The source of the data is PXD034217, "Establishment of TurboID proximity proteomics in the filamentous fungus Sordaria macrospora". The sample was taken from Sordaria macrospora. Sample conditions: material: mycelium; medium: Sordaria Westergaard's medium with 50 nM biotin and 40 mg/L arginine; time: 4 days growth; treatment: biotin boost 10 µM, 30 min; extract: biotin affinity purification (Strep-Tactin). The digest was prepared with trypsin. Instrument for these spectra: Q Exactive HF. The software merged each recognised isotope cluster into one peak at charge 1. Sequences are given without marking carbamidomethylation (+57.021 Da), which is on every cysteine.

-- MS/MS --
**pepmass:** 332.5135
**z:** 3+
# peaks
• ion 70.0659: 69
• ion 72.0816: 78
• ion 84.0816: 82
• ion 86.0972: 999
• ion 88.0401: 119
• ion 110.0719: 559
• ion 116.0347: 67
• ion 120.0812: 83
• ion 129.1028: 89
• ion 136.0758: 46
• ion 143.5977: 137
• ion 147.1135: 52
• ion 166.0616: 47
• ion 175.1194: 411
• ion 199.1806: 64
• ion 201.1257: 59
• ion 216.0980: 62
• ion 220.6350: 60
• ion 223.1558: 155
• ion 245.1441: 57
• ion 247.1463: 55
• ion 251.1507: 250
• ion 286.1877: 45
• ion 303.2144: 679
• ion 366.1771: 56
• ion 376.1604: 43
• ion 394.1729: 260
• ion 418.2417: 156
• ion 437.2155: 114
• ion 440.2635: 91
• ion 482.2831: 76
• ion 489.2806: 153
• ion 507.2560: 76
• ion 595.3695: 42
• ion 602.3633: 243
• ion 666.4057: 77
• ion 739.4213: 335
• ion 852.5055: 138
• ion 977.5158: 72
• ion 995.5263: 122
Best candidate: [+27.9949]-DLHLADKR (prob. 0.80) or something else (prob. 0.20)
Measured neutral mass: 994.519 Da
Assigned peaks: 84.0816 imm K-NH3 | 86.0972 imm L/I | 88.0401 imm D | 110.0719 imm H | 116.0347 a1 | 143.5977 y2-NH3^2 | 175.1194 y1 | 223.1558 internal LH-CO | 245.1441 y4^2 | 247.1463 y6^3 | 251.1507 internal LH | 286.1877 y2-NH3 | 303.2144 y2 | 366.1771 a3 | 376.1604 b3-H2O | 394.1729 b3 | 418.2417 y3 | 437.2155 internal HLAD | 489.2806 y4 | 507.2560 b4 | 602.3633 y5 | 739.4213 y6 | 852.5055 y7 | 995.5263 precursor